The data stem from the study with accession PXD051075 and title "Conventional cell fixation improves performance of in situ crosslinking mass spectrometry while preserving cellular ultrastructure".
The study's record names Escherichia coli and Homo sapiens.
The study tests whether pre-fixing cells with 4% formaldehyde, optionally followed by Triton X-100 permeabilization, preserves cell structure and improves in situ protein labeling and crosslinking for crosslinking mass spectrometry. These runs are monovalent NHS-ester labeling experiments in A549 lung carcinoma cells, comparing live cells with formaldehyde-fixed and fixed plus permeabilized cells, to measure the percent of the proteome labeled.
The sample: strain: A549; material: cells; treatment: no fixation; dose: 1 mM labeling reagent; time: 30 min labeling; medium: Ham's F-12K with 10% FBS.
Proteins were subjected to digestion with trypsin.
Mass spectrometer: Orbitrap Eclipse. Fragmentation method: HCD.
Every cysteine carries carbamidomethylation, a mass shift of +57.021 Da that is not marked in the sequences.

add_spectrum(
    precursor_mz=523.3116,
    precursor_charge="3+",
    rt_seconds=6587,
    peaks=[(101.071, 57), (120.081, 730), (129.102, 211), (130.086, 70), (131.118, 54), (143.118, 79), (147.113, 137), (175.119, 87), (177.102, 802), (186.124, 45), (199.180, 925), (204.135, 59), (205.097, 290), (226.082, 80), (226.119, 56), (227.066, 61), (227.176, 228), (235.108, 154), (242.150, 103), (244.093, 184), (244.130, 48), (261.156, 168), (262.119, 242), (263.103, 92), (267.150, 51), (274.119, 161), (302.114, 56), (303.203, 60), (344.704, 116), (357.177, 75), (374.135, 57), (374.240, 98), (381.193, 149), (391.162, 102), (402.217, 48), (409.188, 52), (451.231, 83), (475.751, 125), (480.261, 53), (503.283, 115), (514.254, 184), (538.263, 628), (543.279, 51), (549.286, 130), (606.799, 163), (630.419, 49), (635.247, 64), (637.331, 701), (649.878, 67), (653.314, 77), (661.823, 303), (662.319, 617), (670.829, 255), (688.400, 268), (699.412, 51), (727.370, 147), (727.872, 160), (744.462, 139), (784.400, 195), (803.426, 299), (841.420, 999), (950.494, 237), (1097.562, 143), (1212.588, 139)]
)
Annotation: 120.081 immonium F; 129.102 y1-H2O; 130.086 y1-NH3; 143.118 a2; 147.113 y1; 204.135 y3^2+; 649.878 y11^2+; 699.412 y12^2+
Peptide call: GLVTLK[+56.0262]HSATPFLK [30%]